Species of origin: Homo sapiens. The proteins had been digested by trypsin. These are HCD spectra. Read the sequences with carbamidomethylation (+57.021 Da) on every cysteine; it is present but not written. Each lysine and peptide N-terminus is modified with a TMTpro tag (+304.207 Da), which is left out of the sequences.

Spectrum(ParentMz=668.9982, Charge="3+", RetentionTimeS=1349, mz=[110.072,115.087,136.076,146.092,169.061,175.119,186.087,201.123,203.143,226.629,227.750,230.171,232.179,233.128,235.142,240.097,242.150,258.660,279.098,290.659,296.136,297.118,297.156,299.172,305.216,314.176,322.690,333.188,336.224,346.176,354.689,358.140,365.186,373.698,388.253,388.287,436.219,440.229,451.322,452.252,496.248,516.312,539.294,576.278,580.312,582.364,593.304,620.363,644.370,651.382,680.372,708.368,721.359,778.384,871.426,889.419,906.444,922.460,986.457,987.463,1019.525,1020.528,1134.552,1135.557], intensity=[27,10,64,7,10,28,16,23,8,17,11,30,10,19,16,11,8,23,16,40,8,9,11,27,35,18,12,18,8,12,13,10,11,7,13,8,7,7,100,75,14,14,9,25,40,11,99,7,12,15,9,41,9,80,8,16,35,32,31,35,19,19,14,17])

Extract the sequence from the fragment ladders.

With m/z 668.9982 and charge 3+, the precursor has a neutral mass of 2003.973 Da.

Take water plus a proton (19.018) as the start and read the y series from the C-terminus:
y1 175.119: +156.101 = R
y3 333.188: +158.069 = perhaps A + S, or G + T (order unknown)
y4 496.248: +163.060 = Y
y5 593.304: +97.056 = P
y6 721.359: +128.055 = Q
y7 778.384: +57.025 = G
y8 906.444: +128.060 = Q
y9 1019.525: +113.081 = L/I
y10 1134.552: +115.027 = D
From the last y ion to the intact peptide (MH+): 870.43 = a gap of unknown composition

From the N-terminus, the b series, with one proton (1.007) as its origin:
b1 452.252: +451.245 = M(+15.99) with the terminal +304.21
b2 580.312: +128.060 = Q
b3 708.368: +128.056 = Q
b4 871.426: +163.058 = Y
b5 986.457: +115.031 = D

Combined: M[+15.9949]QQYDLQGQPY[gap 158.069]R. These steps give only the mass of each gap. Read L as L or I.

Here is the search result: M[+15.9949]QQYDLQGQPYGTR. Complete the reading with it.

158.069: GT, 158.069 by calculation
The peptide's calculated mass is 2003.970 Da.

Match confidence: 0.99
Annotation: 175.119 is y1 | 333.188 is y3 | 496.248 is y4 | 593.304 is y5 | 297.156 is y5²⁺ | 721.359 is y6 | 778.384 is y7 | 906.444 is y8 | 1019.525 is y9 | 1134.552 is y10 | 452.252 is b1 | 580.312 is b2 | 708.368 is b3 | 871.426 is b4 | 986.457 is b5 | 576.278 is y5-NH3 | 889.419 is y8-NH3 | 516.312 is b2-CH4SO | 644.370 is b3-CH4SO | 922.460 is b5-CH4SO | 680.372 is a3 | 186.087 is int. QG | 242.150 is int. LQ | 279.098 is int. YD | 299.172 is int. LQG | 136.076 is imm. Y | 305.216 is cleaved tag | 987.463 is b5 M+1 | 1020.528 is y9 M+1 | 1135.557 is y10 M+1